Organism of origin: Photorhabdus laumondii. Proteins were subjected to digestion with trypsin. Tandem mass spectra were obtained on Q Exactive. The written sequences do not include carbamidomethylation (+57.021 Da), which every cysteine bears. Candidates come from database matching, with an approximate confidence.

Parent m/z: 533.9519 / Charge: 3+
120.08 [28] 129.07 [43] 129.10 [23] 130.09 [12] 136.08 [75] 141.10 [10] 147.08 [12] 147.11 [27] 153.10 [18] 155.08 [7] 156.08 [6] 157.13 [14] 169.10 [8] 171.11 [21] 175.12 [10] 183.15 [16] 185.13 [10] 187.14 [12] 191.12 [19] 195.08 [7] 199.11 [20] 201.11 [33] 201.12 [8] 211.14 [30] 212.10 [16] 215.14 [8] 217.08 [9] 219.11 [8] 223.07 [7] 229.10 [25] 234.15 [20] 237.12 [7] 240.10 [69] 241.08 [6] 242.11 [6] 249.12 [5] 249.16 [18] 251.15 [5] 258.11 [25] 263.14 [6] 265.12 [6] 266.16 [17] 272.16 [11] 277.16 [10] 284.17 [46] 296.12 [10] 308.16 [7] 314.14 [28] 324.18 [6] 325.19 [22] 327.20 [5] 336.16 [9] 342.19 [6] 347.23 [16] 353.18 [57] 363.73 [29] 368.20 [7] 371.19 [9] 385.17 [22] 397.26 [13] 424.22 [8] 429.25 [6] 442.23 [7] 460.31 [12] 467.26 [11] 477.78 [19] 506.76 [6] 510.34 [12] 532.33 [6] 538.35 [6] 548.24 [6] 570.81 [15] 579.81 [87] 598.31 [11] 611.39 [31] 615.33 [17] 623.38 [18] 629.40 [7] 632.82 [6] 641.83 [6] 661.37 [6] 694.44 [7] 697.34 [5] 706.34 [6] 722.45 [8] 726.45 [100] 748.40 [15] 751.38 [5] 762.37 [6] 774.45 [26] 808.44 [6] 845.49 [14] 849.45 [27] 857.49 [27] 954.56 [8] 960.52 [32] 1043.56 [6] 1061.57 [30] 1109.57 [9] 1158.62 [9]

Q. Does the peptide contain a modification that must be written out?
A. None.

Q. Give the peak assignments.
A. 147.11 (y1 +K) | 284.17 (y2 +H) | 397.26 (y3 +I) | 510.34 (y4 +L) | 611.39 (y5 +T) | 774.45 (y6 +Y) | 845.49 (y7 +A) | 960.52 (y8 +D) | 1061.57 (y9 +T) | 1158.62 (y10 +P) | 579.81 (y10++) | 615.33 (y11++ +A) | 258.11 (b2 +EQ) | 371.19 (b3 +L) | 442.23 (b4 +A) | 129.10 (y1-H2O) | 130.09 (y1-NH3) | 266.16 (y2-H2O) | 1043.56 (y9-H2O) | 570.81 (y10-H2O++) | 240.10 (b2-H2O) | 241.08 (b2-NH3) | 353.18 (b3-H2O) | 424.22 (b4-H2O) | 296.12 (int PTD-H2O) | 314.14 (int PTD) | 336.16 (int AYT) | 385.17 (int APTD) | 548.24 (int PTDAY) | 136.08 (immonium Y)

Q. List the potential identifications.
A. EQLAPTDAYTLIHK (confident)

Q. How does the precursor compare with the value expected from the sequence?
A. The theoretical value, m/z 533.9508, yields a relative error of +2.2 ppm.

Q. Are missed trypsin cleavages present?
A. No missed cleavages.

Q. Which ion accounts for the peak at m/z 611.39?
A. The signal at m/z 611.39 is annotated y5: the last 5 residues (TLIHK), charge 1+.